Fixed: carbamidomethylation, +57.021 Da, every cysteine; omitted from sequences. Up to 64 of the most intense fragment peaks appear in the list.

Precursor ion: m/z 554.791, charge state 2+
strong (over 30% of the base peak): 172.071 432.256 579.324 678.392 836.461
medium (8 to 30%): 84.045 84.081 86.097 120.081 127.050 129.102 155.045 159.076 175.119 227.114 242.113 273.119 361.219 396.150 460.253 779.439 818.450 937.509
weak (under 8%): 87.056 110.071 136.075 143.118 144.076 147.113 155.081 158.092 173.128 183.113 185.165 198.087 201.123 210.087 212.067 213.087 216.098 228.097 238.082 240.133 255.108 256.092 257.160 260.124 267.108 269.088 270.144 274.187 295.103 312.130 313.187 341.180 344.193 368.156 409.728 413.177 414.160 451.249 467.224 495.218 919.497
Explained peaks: y1 +R = 175.119, y2 +V = 274.187, y3 +S = 361.219, y4 +A = 432.256, y5 +F = 579.324, y6 +V = 678.392, y7 +T = 779.439, y8 +G = 836.461, y9 +T = 937.509, b2 +GN = 172.071, b3 +T = 273.119, y1-NH3 = 158.092, y2-NH3 = 257.160, y3-NH3 = 344.193, y8-H2O = 818.450, y8-H2O²⁺ = 409.728, y9-H2O = 919.497, y9-H2O²⁺ = 460.253, b2-NH3 = 155.045, b3-H2O = 255.108, b3-NH3 = 256.092, b4-H2O = 312.130, b5-H2O = 413.177, b5-NH3 = 414.160, a2 = 144.076, int. TG = 159.076, int. TV-CO = 173.128, int. TV-H2O = 183.113, int. NT-H2O = 198.087, int. TV = 201.123, int. NT = 216.098, int. TGT-H2O = 242.113, int. TGT = 260.124, Imm-N = 87.056, Imm-F = 120.081
Hits: {"GNTGTVFASVR": "99%"}
Mods: none
Elemental formula: C47H77N15O16
Calculated monoisotopic mass: 1107.5673 Da
Explained intensity: 72%
Backbone bonds with an ion: 9 of 10
Organism: Acetivibrio thermocellus
Measured neutral mass: 1107.567 Da
Order not fixed by the main ion series: G1-N2

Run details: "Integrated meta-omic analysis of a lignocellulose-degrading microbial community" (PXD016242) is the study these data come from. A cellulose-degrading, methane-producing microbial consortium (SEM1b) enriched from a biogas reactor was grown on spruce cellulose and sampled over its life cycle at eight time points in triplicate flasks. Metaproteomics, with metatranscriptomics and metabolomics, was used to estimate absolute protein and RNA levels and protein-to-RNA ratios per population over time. Experimental condition: organism: SEM1b microbial consortium (Ruminiclostridium thermocellum, Coprothermobacter proteolyticus, Methanothermobacter thermautotrophicus and others); material: cells from culture; medium: spruce cellulose medium; time: 13 h. Proteolysis: trypsin. The instrument was Q Exactive, and the fragmentation method was HCD.